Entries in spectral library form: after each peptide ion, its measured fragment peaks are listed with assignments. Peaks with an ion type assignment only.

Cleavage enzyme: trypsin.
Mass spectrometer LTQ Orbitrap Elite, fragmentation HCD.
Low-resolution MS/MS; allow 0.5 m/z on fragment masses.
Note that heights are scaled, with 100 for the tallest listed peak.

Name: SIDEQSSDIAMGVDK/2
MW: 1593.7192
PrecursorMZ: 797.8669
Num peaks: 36
147.1 8 y1+
173.1 100 a2+
201.2 31 b2+
262.1 24 y2+
316.1 35 b3+
361.2 9 y3+
400.3 6 y4-H2O+
418.2 53 y4+
419.1 10 y4+ isotope
445.2 13 b4+
549.3 33 y5+
550.3 10 y5+ isotope
555.3 8 b5-H2O+
566.9 11 y11-H2O++
573.4 9 b5+
603.4 8 y6-NH3+
620.4 53 y6+
621.4 10 y6+ isotope
660.4 12 b6+
733.5 27 y7+
734.4 11 y7+ isotope
848.5 17 y8+
935.5 36 y9+
936.5 11 y9+ isotope
1004.5 8 y10-H2O+
1022.5 75 y10+
1023.6 29 y10+ isotope
1132.5 8 y11-H2O+
1133.6 18 y11-NH3+
1134.5 8 y11-NH3+ isotope
1150.7 20 y11+
1151.6 9 y11+ isotope
1279.7 11 y12+
1377.7 9 y13-NH3+
1394.7 30 y13+
1395.8 16 y13+ isotope
Match confidence: 99%

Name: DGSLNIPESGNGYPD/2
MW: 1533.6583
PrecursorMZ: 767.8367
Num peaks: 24
136.1 10 imm Y
231.1 100 y2+
242.2 4 b3-H2O+
260.0 6 b3+
355.3 5 b4-H2O+
356.2 2 b4-H2O+ isotope
469.3 7 b5-H2O+
487.2 8 b5+
488.2 2 b5+ isotope
547.2 2 y5-H2O+
565.3 5 y5+
572.4 2 a6+
582.4 4 b6-H2O+
583.3 6 b6-NH3+
584.2 2 b6-NH3+ isotope
600.3 18 b6+
601.2 5 b6+ isotope
820.4 3 y8-H2O+
935.5 14 y9+
936.5 3 y9+ isotope
1124.6 3 b12-NH3+
1141.6 3 b12+
1287.6 2 b13-NH3+
1304.6 3 b13+
Match confidence: 98%

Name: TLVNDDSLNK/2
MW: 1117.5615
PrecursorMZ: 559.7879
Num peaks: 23
129.1 9 y1-H2O+
147.1 7 y1+
187.2 100 a2+
215.2 58 b2+
244.1 4 y2-NH3+
261.2 9 y2+
314.2 6 b3+
428.3 4 b4+
461.3 11 y4+
462.4 4 y4+ isotope
550.9 18 p-H2O++
576.3 11 y5+
640.4 4 b6-H2O+
691.4 24 y6+
692.3 7 y6+ isotope
788.3 10 y7-NH3+
789.3 5 y7-NH3+ isotope
805.4 44 y7+
806.4 14 y7+ isotope
887.4 6 y8-NH3+
888.4 3 y8-NH3+ isotope
904.5 60 y8+
905.5 26 y8+ isotope
Match confidence: 99%